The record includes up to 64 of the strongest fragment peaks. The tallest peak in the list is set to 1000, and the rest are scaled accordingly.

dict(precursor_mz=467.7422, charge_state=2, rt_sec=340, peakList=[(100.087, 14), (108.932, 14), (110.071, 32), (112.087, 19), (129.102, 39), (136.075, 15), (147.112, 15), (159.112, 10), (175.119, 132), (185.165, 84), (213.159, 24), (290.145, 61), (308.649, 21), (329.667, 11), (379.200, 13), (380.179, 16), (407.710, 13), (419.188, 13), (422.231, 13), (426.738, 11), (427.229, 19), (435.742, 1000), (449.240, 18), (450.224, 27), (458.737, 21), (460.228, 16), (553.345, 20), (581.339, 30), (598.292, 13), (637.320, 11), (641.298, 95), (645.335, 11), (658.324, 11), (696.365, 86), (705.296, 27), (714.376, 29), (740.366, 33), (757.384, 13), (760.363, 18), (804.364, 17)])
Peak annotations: 175.119 -> y1 +R | 290.145 -> y2 +D | 419.188 -> y3 +E | 213.159 -> b2 +IV | 645.335 -> b5 +M(ox)RE | 760.363 -> b6 +D | 658.324 -> y5-CH4SO | 705.296 -> y5-NH3 | 804.364 -> y6-NH3 | 581.339 -> b5-CH4SO | 696.365 -> b6-CH4SO | 185.165 -> a2 | 435.742 -> precursor-CH4SO 2+ | 458.737 -> precursor-H2O 2+ | 112.087 -> immonium R-NH3
Suggested sequence: IVM(ox)REDR
Confidence: 99%
PTMs: oxidation on M3; Molecular formula: C37H67N13O13S; Precursor mass error: -0.4 ppm; Source protein: Coagulation factor XIII A chain (F13A1, P00488); Position in protein: 135-141; Protein's organism: Homo sapiens; Neutral mass: 933.470 Da; Order not shown by the fragments: I1-V2, M3-R4

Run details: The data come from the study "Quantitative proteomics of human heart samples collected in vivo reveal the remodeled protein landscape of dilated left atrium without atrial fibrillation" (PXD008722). Material from Homo sapiens was analysed. Enzymatic digestion was performed using trypsin. Instrument: Q Exactive, HCD.